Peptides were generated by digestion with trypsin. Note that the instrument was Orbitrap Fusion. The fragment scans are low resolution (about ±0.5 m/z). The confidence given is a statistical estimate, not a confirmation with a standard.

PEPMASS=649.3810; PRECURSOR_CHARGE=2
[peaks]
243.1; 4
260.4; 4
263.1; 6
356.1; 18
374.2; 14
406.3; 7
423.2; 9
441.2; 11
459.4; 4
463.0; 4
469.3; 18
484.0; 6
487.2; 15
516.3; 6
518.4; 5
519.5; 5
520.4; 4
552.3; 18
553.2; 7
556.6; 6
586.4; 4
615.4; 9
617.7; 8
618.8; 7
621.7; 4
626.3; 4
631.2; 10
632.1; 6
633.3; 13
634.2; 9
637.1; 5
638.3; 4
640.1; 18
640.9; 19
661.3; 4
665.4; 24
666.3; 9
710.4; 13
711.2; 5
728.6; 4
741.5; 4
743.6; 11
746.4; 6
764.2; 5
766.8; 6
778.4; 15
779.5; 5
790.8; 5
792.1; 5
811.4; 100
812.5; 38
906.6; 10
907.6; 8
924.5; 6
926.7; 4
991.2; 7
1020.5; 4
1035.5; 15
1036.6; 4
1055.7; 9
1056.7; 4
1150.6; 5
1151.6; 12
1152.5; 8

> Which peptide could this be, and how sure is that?
EIMLPVVINAAK
ID confidence: 99%

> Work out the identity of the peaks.
243.1 -> b(2) | 356.1 -> b(3)-H2O | 374.2 -> b(3) | 406.3 -> y(8)^2+ | 459.4 -> a(4) | 469.3 -> b(4)-H2O | 487.2 -> b(4) | 516.3 -> y(5) | 615.4 -> y(6) | 665.4 -> b(6)-H2O | 666.3 -> b(6)-H2O isotope | 811.4 -> y(8) | 812.5 -> y(8) isotope | 924.5 -> y(9) | 1055.7 -> y(10) | 1056.7 -> y(10) isotope | 1151.6 -> b(11) | 1152.5 -> b(11) isotope

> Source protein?
Phosphatase PP2A regulatory subunit A/Splicing factor 3B subunit 1-like HEAT repeat domain-containing protein (KP509_12G057300, A0A8T2TJB9), residues 530 to 541.